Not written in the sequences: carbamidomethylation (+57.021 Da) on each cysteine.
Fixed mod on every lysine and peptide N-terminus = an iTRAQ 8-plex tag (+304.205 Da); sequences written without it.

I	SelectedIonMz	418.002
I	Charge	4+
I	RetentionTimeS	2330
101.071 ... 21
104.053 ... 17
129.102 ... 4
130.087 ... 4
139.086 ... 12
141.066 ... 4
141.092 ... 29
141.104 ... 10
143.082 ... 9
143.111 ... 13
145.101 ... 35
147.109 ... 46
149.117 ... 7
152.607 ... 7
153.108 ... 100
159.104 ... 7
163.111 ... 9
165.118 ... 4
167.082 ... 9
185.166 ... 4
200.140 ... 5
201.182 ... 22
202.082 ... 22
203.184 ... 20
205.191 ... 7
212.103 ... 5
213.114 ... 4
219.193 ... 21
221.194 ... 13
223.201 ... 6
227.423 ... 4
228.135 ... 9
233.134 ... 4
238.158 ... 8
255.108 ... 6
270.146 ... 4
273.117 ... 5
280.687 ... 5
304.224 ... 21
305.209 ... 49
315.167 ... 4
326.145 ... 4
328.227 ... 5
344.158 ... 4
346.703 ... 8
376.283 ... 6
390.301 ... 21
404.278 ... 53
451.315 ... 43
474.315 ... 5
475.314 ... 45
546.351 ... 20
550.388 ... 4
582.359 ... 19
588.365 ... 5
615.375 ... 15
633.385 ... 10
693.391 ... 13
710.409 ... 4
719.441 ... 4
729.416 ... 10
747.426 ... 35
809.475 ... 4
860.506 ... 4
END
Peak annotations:
- y1 +K, 451.315
- y2 +M, 582.359
- y3 +Q, 710.409
- y4 +V, 809.475
- b1 +V, 404.278
- b2 +A, 475.314
- b3 +A, 546.351
- b4 +S, 633.385
- b5 +N, 747.426
- b6 +I, 860.506
- y3-NH3, 693.391
- b4-H2O, 615.375
- b5-H2O, 729.416
- a1, 376.283
- int. ASN-H2O, 255.108
- int. ASN, 273.117
- immonium Q, 101.071
- immonium M, 104.053
- cleaved tag, 305.209
Top candidate: VAASNIVQMK
P(correct): 99%
Molecular formula: C59[13C]14H129N19[15N]2O20S | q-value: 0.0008 | Source protein: Proteasome subunit beta (PSMB2, A0A8C2PGZ4) | Taxon: Capra hircus

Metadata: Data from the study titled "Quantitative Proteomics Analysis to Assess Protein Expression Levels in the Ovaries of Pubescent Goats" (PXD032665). The specimen is from Capra hircus. Recorded for this sample: strain: Anhui white goat; material: ovary; itraq mix: prepubertal and pubertal ovaries. Protease: trypsin. Data acquired on Q Exactive HF.